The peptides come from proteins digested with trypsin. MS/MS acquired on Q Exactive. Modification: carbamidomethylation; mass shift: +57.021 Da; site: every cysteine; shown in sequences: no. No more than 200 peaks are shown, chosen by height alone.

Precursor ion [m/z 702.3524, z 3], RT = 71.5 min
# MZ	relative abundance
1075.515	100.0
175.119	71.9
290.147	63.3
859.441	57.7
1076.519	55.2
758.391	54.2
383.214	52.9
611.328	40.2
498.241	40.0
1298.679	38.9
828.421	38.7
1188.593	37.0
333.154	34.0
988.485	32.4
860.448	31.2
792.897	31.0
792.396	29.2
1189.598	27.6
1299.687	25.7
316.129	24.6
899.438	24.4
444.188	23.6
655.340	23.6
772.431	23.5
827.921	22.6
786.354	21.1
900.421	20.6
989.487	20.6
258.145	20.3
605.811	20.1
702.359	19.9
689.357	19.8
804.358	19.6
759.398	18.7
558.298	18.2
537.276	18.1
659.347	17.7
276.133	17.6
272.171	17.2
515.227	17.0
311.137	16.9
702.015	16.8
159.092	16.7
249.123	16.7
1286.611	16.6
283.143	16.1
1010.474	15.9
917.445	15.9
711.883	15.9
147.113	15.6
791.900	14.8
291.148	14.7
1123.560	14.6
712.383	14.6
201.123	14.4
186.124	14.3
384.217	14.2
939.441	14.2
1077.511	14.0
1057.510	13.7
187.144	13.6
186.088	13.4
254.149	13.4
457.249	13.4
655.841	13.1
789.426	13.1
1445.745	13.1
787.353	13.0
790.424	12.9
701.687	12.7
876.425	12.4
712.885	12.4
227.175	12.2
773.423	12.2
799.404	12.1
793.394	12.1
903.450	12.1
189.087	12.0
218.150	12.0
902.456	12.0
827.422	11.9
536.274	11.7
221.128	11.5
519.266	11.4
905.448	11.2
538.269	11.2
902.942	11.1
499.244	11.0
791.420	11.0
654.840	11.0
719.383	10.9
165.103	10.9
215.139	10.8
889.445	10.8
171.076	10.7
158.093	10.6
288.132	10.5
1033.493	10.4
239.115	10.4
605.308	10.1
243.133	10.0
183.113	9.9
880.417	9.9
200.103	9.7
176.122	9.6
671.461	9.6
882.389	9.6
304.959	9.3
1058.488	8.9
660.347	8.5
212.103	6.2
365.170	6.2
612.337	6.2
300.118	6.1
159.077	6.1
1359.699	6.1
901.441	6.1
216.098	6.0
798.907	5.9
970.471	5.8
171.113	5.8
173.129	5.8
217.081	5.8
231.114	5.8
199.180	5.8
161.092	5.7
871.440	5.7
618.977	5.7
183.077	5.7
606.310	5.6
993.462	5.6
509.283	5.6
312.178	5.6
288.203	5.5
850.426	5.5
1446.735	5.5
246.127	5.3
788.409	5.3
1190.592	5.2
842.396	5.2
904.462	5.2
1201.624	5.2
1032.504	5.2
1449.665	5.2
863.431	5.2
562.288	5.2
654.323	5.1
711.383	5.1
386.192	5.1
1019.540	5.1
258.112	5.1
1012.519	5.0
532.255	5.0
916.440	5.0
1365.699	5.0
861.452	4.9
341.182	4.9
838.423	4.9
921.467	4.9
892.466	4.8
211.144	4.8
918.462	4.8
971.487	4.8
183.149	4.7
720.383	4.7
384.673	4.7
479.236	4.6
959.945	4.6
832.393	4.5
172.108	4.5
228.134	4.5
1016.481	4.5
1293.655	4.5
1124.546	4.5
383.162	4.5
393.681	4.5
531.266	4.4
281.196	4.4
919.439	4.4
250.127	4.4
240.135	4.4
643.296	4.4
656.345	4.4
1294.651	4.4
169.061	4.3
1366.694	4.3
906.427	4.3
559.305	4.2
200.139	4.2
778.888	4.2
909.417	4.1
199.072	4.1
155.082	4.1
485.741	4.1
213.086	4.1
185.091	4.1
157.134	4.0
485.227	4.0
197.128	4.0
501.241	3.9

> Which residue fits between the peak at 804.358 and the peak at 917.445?
gap=113.087; residue=leucine or isoleucine (L/I); residue mass=113.084

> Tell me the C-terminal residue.
R = arginine.

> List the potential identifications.
1. QGFQAQSGLLSETFLDAHR, confident

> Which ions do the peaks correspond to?
y9 (1075.515) | y1 (175.119) | y7 (859.441) | y9 isotope (1076.519) | y6 (758.391) | y3 (383.214) | y5 (611.328) | y4 (498.241) | y10 (1188.593) | b3 (333.154) | y8 (988.485) | y7 isotope (860.448) | y10 isotope (1189.598) | b3-NH3 (316.129) | b9-H2O (899.438) | b4-NH3 (444.188) | b8-H2O (786.354) | b9-NH3 (900.421) | y8 isotope (989.487) | int SGL (258.145) | b8 (804.358) | y6 isotope (759.398) | int FQ (276.133) | b5-NH3 (515.227) | int TF (249.123) | b9 (917.445) | int LS (201.123) | y3 isotope (384.217) | y9-H2O (1057.510) | b2 (186.088) | y13 (1445.745) | b8-H2O isotope (787.353) | int LL (227.175) | int SE-CO (189.087) | int TF-CO (221.128) | y9++ (538.269) | y4 isotope (499.244) | a9 (889.445) | a2 (158.093) | int LS-H2O (183.113) | int QA (200.103) | y1 isotope (176.122) | y9-NH3 (1058.488) | y5 isotope (612.337) | int QS (216.098) | y8-H2O (970.471) | int GL (171.113) | int LS-CO (173.129) | int SE (217.081) | int TF-H2O (231.114) | int LL-CO (199.180) | y2 (312.178) | y13 isotope (1446.735) | y10 2nd isotope (1190.592) | b10-H2O (1012.519) | b5 (532.255) | y7 2nd isotope (861.452) | int QA-CO (172.108) | int TF isotope (250.127) | int SGL-H2O (240.135) | b2-NH3 (169.061) | y14-NH3++ (778.888) | int SE-H2O (199.072) | y8-H2O++ (485.741)

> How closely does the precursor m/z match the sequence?
Error in ppm: +0.8 (calculated m/z 702.3519).

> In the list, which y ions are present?
y1, y2, y3, y4, y5, y6, y7, y8, y9, y10 and y13.

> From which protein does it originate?
DNA replication licensing factor MCM7 (MCM7, A0A9D4FU75), residues 285 to 303.

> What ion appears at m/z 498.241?
Ion: y4. m/z: 498.241. Corresponds to the last 4 residues (DAHR), charge 1+.